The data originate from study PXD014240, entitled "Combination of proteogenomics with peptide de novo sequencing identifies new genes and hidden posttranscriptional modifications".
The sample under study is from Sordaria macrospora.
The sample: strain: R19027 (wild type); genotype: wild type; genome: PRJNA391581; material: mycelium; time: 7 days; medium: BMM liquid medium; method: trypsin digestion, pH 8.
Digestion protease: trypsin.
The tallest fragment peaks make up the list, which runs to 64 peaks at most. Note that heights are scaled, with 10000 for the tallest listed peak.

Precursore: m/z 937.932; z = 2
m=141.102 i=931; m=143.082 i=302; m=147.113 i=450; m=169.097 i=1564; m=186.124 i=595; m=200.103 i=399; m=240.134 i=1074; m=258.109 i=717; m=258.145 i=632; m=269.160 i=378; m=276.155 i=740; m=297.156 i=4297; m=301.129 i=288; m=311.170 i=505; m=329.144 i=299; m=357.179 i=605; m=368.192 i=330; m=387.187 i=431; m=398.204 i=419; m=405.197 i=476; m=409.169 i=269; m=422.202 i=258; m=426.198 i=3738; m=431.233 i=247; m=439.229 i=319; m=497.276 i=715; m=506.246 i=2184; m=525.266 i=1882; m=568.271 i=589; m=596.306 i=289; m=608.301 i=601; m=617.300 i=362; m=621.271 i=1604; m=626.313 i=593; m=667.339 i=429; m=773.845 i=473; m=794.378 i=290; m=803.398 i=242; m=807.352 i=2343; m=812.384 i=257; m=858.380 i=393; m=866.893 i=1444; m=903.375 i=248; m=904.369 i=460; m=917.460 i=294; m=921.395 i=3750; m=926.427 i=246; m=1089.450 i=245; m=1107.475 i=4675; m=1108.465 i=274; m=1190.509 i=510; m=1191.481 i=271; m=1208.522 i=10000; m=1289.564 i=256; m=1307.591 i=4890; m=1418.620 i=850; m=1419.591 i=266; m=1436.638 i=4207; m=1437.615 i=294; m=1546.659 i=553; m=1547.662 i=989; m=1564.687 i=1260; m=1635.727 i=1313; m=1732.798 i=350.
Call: AAPAQEVTWNWDTEEK
Assignment confidence: 99%
Mods: none
Formula: C83H119N21O29
Calculated monoisotopic mass: 1873.8483 Da
Backbone bonds with an ion: 14 of 15
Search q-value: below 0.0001
Source protein: enoyl-[acyl-carrier-protein] reductase (SMACR_01336, A0A8S8ZWC3)
Organism: Sordaria macrospora
Residues whose order the peaks leave open: none
Fragment annotation:
m=141.102 i=931 int(AP-CO); m=143.082 i=302 b2; m=147.113 i=450 y1; m=169.097 i=1564 int(AP); m=186.124 i=595 ?; m=200.103 i=399 int(AQ); m=240.134 i=1074 b3; m=258.109 i=717 int(QE); m=258.145 i=632 y2-H2O; m=269.160 i=378 ?; m=276.155 i=740 y2; m=297.156 i=4297 int(PAQ); m=301.129 i=288 int(WN); m=311.170 i=505 b4; m=329.144 i=299 int(AQE); m=357.179 i=605 int(QEV); m=368.192 i=330 int(APAQ); m=387.187 i=431 y3-H2O; m=398.204 i=419 ?; m=405.197 i=476 y3; m=409.169 i=269 ?; m=422.202 i=258 b5-NH3; m=426.198 i=3738 int(PAQE); m=431.233 i=247 ?; m=439.229 i=319 b5; m=497.276 i=715 ?; m=506.246 i=2184 y4; m=525.266 i=1882 int(PAQEV); m=568.271 i=589 b6; m=596.306 i=289 ?; m=608.301 i=601 ?; m=617.300 i=362 ?; m=621.271 i=1604 y5; m=626.313 i=593 int(PAQEVT); m=667.339 i=429 b7; m=773.845 i=473 y12-H2O^2; m=794.378 i=290 ?; m=803.398 i=242 ?; m=807.352 i=2343 y6; m=812.384 i=257 ?; m=858.380 i=393 y14-NH3^2; m=866.893 i=1444 y14^2; m=903.375 i=248 ?; m=904.369 i=460 y7-NH3; m=917.460 i=294 ?; m=921.395 i=3750 y7; m=926.427 i=246 ?; m=1089.450 i=245 ?; m=1107.475 i=4675 y8; m=1108.465 i=274 ?; m=1190.509 i=510 y9-H2O; m=1191.481 i=271 ?; m=1208.522 i=10000 y9; m=1289.564 i=256 ?; m=1307.591 i=4890 y10; m=1418.620 i=850 y11-H2O; m=1419.591 i=266 ?; m=1436.638 i=4207 y11; m=1437.615 i=294 ?; m=1546.659 i=553 ?; m=1547.662 i=989 y12-NH3; m=1564.687 i=1260 y12; m=1635.727 i=1313 y13; m=1732.798 i=350 ?.